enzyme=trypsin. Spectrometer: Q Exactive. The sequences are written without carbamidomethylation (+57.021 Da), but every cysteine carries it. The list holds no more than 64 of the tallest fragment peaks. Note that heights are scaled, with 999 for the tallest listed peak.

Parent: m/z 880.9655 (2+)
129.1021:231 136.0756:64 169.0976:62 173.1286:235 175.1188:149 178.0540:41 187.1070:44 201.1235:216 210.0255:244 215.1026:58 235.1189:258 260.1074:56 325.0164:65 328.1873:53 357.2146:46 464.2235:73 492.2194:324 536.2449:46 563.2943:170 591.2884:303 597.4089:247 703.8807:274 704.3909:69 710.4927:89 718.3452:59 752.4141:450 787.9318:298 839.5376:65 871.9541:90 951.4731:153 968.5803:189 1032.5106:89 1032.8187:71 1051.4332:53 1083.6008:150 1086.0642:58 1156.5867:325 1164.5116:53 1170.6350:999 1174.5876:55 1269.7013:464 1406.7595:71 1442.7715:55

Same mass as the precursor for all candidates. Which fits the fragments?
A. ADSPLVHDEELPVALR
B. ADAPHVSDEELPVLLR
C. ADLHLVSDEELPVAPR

Answer: B
Matched b and y ions stand at 2 for A, 16 for B and 2 for C.

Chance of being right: 99%
Fragment annotation: internal-AP at 169.0976; y1 at 175.1188; internal-VS at 187.1070; internal-PH at 235.1189; a5 at 464.2235; b5 at 492.2194; internal-PHVSD at 536.2449; a6 at 563.2943; b6 at 591.2884; y5 at 597.4089; y12 2+ at 703.8807; y6 at 710.4927; y13 2+ at 752.4141; y14 2+ at 787.9318; y7 at 839.5376; p-H2O 2+ at 871.9541; y8 at 968.5803; b10 at 1051.4332; y9 at 1083.6008; b11 at 1164.5116; y10 at 1170.6350; y11 at 1269.7013; y12 at 1406.7595